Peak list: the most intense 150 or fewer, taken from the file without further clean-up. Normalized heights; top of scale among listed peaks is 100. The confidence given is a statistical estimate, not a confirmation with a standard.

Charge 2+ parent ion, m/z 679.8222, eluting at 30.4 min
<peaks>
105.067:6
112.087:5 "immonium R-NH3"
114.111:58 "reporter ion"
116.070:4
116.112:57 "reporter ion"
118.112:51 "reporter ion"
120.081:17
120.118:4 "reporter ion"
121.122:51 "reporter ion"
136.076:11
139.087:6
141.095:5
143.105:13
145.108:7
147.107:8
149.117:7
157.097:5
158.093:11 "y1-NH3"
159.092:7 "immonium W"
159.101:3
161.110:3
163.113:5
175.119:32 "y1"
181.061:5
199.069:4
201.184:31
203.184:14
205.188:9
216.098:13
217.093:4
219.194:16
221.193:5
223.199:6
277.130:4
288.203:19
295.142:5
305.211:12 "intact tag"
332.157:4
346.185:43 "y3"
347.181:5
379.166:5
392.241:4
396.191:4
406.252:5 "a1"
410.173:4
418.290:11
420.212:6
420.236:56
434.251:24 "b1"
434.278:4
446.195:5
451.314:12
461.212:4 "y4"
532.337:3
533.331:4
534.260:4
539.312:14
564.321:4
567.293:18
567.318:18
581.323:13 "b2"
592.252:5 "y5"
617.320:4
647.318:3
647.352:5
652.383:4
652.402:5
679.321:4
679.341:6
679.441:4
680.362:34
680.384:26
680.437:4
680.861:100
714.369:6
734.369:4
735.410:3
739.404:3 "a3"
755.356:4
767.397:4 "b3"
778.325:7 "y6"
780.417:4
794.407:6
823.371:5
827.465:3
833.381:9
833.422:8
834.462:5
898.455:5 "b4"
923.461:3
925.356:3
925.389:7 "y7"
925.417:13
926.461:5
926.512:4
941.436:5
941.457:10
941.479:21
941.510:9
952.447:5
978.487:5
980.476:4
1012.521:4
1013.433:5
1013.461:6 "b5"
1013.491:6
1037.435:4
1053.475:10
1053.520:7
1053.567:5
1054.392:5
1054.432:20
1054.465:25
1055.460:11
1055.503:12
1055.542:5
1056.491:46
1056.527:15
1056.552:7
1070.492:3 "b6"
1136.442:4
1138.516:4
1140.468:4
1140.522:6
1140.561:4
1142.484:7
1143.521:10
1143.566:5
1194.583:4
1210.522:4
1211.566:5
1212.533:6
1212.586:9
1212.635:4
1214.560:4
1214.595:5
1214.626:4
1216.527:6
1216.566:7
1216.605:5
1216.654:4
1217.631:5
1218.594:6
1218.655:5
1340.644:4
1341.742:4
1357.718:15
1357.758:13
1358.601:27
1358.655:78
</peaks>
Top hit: [iTRAQ8plex]-EFWMDGNR (confidence 99%)
PTMs: an iTRAQ 8-plex tag on the N-terminus
Monoisotopic mass: 1357.6392 Da
Explained intensity: 26%
Bonds covered: 7 of 7
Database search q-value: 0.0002
Protein: PDZ domain-containing protein (ERBIN, A0ABI7ZN97)
Organism: Felis catus
Stretches of unproven order: none

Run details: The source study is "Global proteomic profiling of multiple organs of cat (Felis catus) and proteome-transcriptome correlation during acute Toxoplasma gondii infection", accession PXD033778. Sample species: Felis catus. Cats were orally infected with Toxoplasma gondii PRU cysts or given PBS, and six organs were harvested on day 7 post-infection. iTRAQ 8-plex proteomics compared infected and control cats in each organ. Experimental condition: time: 7 days post-infection. Proteins were subjected to digestion with trypsin. These spectra were measured on TripleTOF 5600.